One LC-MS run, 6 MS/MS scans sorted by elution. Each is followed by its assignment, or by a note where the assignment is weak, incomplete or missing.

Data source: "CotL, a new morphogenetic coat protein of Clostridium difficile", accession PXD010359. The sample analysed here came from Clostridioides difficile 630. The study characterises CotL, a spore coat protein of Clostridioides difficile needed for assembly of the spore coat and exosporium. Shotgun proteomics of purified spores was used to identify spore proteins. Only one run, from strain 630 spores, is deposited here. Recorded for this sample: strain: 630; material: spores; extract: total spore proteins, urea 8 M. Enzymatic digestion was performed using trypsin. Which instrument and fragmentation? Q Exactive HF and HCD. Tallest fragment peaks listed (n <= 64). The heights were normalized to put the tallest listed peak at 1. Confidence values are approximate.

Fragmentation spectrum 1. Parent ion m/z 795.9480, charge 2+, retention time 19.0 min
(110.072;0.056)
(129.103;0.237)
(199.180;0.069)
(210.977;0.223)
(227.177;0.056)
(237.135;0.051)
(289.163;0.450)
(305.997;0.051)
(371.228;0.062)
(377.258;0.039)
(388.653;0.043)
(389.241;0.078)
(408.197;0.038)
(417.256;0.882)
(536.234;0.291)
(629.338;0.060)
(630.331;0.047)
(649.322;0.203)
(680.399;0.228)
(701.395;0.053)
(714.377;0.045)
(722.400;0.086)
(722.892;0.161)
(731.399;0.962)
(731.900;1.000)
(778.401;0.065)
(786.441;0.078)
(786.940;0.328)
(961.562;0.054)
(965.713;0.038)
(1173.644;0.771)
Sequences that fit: unknown
Neutral mass: 1589.881 Da

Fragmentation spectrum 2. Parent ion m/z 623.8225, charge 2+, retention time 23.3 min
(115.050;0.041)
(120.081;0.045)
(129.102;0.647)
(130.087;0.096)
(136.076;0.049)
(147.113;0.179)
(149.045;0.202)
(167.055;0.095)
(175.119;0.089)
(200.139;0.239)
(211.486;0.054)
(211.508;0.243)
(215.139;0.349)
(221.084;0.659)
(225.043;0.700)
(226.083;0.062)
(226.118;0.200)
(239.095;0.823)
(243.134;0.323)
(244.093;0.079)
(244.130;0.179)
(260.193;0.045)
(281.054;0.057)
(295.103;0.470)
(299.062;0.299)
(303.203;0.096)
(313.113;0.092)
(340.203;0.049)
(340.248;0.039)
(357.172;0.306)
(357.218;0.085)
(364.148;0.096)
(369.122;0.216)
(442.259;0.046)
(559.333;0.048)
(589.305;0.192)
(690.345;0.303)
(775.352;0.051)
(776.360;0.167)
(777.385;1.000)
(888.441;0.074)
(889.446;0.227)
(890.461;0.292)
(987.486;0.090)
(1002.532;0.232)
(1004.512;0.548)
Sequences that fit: {"IENLSTGQTQR": 0.98}
Formula: C50H87N17O20
Precursor mass error: -0.7 ppm
Intensity explained: 33%
Neutral mass: 1245.630 Da
Annotated peaks: 175.119 y1 | 589.305 y5 | 690.345 y6 | 777.385 y7 | 890.461 y8 | 1004.512 y9 | 243.134 b2 | 357.172 b3 | 987.486 y9-NH3 | 215.139 a2

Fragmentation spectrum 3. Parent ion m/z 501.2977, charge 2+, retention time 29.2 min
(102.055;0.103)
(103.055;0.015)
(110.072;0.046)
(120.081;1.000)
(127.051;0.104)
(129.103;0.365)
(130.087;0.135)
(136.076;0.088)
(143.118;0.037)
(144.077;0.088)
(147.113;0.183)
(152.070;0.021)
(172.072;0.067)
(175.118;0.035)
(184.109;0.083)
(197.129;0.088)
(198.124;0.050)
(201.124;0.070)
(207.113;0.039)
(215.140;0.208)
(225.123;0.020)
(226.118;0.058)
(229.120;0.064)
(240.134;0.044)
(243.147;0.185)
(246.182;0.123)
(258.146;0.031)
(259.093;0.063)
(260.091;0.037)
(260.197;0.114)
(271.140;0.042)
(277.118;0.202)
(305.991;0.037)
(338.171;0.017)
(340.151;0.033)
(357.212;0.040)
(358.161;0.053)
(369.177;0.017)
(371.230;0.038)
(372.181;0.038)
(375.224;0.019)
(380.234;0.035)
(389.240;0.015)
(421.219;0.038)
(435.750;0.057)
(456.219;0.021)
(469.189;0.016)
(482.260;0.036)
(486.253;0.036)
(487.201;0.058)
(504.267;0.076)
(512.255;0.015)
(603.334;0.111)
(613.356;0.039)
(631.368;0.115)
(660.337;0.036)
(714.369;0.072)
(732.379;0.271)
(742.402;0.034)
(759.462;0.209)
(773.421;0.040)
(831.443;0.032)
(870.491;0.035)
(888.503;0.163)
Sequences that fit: {"IEKELELK": 0.90}
Formula: C45H80N10O15
Precursor mass error: +0.4 ppm
Intensity explained: 34%
Neutral mass: 1000.581 Da
Annotated peaks: 147.113 y1 | 260.197 y2 | 389.240 y3 | 631.368 y5 | 759.462 y6 | 380.234 y6^2 | 888.503 y7 | 371.230 b3 | 613.356 b5 | 742.402 b6 | 129.103 y1-H2O | 130.087 y1-NH3 | 870.491 y7-H2O | 435.750 y7-H2O^2 | 225.123 b2-H2O | 482.260 b4-H2O | 215.140 a2 | 102.055 imm. E

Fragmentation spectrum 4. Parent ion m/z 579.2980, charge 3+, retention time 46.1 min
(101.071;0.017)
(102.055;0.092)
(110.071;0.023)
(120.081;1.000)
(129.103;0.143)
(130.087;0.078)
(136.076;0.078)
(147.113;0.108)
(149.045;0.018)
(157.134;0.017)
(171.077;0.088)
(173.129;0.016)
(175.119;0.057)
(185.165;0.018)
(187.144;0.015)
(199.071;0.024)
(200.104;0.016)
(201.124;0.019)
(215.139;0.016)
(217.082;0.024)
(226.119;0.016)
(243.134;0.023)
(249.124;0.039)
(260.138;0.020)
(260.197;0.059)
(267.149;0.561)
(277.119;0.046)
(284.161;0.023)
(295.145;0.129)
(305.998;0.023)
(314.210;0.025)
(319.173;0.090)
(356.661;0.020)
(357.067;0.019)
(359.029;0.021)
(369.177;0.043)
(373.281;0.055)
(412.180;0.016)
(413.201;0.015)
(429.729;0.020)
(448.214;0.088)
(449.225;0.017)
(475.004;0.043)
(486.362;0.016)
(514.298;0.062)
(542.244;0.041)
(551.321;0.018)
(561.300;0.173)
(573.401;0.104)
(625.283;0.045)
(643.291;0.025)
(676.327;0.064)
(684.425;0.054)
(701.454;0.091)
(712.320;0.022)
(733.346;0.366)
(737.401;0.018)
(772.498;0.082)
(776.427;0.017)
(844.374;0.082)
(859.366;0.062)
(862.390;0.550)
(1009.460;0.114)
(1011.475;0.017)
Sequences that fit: unidentified
Neutral mass: 1734.872 Da
Some peaks fit a peptide that may have been co-isolated: FFEGDIEGSR [z=2] - 175.119 y1 | 295.145 b2 | 319.173 y3 | 448.214 y4 | 561.300 y5 | 676.327 y6 | 733.346 y7 | 862.390 y8 | 1009.460 y9

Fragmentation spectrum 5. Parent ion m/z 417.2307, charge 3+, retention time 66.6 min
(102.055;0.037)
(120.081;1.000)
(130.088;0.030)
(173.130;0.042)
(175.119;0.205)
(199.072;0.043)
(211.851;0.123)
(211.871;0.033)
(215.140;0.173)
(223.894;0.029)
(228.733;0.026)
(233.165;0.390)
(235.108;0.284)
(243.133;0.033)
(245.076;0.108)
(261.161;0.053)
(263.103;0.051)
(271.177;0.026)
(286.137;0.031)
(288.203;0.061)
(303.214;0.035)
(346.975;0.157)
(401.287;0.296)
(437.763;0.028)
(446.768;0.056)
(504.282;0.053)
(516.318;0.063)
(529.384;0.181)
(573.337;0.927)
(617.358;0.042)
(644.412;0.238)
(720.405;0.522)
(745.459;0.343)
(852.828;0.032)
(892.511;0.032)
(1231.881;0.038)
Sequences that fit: {"LEDFTDILRK": 0.98}
Formula: C56H92N14O18
Precursor mass error: -0.9 ppm
Intensity explained: 38%
Neutral mass: 1248.670 Da
Annotated peaks: 303.214 y2 | 529.384 y4 | 644.412 y5 | 745.459 y6 | 446.768 y7^2 | 504.282 y8^2 | 243.133 b2 | 130.088 y1-NH3 | 437.763 y7-H2O^2 | 215.140 a2 | 102.055 imm. E | 120.081 imm. F

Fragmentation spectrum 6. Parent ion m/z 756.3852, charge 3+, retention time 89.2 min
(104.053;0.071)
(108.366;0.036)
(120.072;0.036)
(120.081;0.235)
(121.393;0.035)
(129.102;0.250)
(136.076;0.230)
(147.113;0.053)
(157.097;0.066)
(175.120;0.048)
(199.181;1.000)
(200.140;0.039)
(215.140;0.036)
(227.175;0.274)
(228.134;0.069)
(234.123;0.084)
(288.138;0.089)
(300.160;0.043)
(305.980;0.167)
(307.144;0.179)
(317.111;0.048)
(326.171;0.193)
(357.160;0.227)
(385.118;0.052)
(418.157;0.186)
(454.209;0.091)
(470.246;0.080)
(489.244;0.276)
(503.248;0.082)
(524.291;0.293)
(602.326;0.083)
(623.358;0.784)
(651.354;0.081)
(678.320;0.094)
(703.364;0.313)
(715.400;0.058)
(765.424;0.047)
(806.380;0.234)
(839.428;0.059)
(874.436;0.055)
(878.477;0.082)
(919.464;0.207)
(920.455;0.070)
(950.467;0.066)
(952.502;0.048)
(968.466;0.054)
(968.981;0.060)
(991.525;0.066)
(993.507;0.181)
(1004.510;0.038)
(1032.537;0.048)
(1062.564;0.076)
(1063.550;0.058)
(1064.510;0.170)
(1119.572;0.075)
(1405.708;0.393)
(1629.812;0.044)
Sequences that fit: {"KYNNTSEINPLDYILGQER": 0.98}
Formula: C99H155N27O34
Precursor mass error: +4.8 ppm
Intensity explained: 16%
Neutral mass: 2266.134 Da
Annotated peaks: 175.120 y1 | 489.244 y4 | 602.326 y5 | 715.400 y6 | 878.477 y7 | 993.507 y8 | 874.436 y15^2 | 950.467 b8 | 1064.510 b9 | 1629.812 y14-NH3 | 136.076 imm. Y